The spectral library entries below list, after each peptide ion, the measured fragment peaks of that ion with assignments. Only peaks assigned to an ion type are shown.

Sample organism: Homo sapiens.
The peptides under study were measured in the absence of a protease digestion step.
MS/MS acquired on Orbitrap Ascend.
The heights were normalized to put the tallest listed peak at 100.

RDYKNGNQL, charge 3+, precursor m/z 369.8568
132.102 9 y1
136.076 12 Y immonium
243.134 7 y2-NH3
272.135 58 b2
330.661 5 b5-NH3++
339.172 10 b5++
367.683 6 b6++
407.206 9 a3
424.706 12 b7++
435.199 45 b3
563.294 16 b4
831.374 22 b7-NH3
959.433 100 b8-NH3
Reliability: confident, 99%

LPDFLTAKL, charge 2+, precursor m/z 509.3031
120.081 25 F immonium
132.102 50 y1
183.149 8 a2
211.145 6 b2
360.157 16 internal PDF
432.281 6 y4
473.240 5 b4
645.326 8 internal PDFLTA
692.438 7 y6
807.462 21 y7
904.516 100 y8
1017.599 20 precursor
Reliability: confident, 98%

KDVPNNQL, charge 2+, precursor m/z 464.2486
132.102 18 y1
226.119 38 b2-H2O
242.150 23 y2-H2O
243.134 34 y2-NH3
244.129 12 b2
325.187 16 b3-H2O
326.169 12 b3-NH3
343.198 100 b3
554.295 24 b5
568.275 21 y5-NH3
585.299 26 y5
668.337 12 b6
796.397 14 b7
Reliability: confident, 99%